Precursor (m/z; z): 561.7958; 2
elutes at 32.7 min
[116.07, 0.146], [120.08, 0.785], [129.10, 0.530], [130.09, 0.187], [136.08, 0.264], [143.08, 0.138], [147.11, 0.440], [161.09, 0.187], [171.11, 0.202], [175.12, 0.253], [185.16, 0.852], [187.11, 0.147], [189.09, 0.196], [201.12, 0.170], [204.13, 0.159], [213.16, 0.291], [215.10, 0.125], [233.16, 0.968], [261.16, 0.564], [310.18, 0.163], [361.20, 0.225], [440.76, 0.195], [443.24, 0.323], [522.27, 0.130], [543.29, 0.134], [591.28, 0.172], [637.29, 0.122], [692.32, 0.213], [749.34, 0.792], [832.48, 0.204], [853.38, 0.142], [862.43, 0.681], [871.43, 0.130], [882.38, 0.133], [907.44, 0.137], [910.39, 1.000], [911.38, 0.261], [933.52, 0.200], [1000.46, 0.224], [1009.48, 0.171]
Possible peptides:
* LFIGTSANDGK | 99%
Modified residues: none
Elemental formula: C49H79N13O17
Calculated mass: 1121.5717 Da
Error: +4.8 ppm
Neutral mass: 1121.577 Da
Stretches of unproven order: L1-F2, S6-D9
Assigned peaks:
[116.07, 0.146] <?>, [120.08, 0.785] <imm F>, [129.10, 0.530] <y1-H2O+>, [130.09, 0.187] <y1-NH3+>, [136.08, 0.264] <?>, [143.08, 0.138] <?>, [147.11, 0.440] <y1+>, [161.09, 0.187] <int(TS-CO)>, [171.11, 0.202] <int(IG)>, [175.12, 0.253] <?>, [185.16, 0.852] <?>, [187.11, 0.147] <y2-NH3+>, [189.09, 0.196] <int(TS)>, [201.12, 0.170] <?>, [204.13, 0.159] <y2+>, [213.16, 0.291] <?>, [215.10, 0.125] <?>, [233.16, 0.968] <a2+>, [261.16, 0.564] <b2+>, [310.18, 0.163] <?>, [361.20, 0.225] <?>, [440.76, 0.195] <?>, [443.24, 0.323] <?>, [522.27, 0.130] <?>, [543.29, 0.134] <?>, [591.28, 0.172] <y6+>, [637.29, 0.122] <?>, [692.32, 0.213] <y7+>, [749.34, 0.792] <y8+>, [832.48, 0.204] <?>, [853.38, 0.142] <?>, [862.43, 0.681] <y9+>, [871.43, 0.130] <?>, [882.38, 0.133] <?>, [907.44, 0.137] <?>, [910.39, 1.000] <?>, [911.38, 0.261] <?>, [933.52, 0.200] <?>, [1000.46, 0.224] <?>, [1009.48, 0.171] <?>

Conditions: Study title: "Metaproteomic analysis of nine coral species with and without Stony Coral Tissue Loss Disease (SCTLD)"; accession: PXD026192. The sample: organism: Colpophyllia natans; material: coral nubbin (tissue with skeleton). The protease here was trypsin. MS used: Orbitrap Fusion Lumos.